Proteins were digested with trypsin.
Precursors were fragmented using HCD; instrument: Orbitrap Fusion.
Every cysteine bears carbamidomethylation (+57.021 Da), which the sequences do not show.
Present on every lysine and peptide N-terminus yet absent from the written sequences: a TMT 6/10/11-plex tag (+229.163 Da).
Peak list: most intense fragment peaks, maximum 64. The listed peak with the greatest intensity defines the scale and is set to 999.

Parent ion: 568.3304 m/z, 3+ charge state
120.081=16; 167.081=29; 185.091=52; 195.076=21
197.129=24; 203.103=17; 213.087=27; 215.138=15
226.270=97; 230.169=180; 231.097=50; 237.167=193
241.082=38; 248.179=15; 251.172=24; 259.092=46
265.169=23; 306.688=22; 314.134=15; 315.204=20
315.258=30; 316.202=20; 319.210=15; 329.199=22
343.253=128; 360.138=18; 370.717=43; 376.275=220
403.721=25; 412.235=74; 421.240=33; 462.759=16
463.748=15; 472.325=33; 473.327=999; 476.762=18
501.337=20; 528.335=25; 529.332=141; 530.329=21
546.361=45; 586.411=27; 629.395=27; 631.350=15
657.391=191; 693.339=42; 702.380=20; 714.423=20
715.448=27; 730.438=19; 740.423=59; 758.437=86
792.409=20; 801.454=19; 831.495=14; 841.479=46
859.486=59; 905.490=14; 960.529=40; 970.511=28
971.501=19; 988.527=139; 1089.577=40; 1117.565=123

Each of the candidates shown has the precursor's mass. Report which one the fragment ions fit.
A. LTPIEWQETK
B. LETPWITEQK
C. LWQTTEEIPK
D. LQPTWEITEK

The answer is LWQTTEEIPK, option C.

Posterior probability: 99%
Matched peaks: 185.091 int TT-H2O, 203.103 int TT, 213.087 int TE-H2O, 230.169 intact tag, 231.097 int TE, 237.167 y2^2, 241.082 int EE-H2O, 259.092 int EE, 315.258 a1, 343.253 b1, 360.138 int TEE, 376.275 y1, 473.327 y2, 501.337 a2, 529.332 b2, 586.411 y3, 629.395 a3, 657.391 b3, 715.448 y4, 730.438 a4, 740.423 b4-H2O, 758.437 b4, 831.495 a5, 841.479 b5-H2O, 859.486 b5, 960.529 a6, 970.511 b6-H2O, 971.501 b6-NH3, 988.527 b6, 1089.577 a7, 1117.565 b7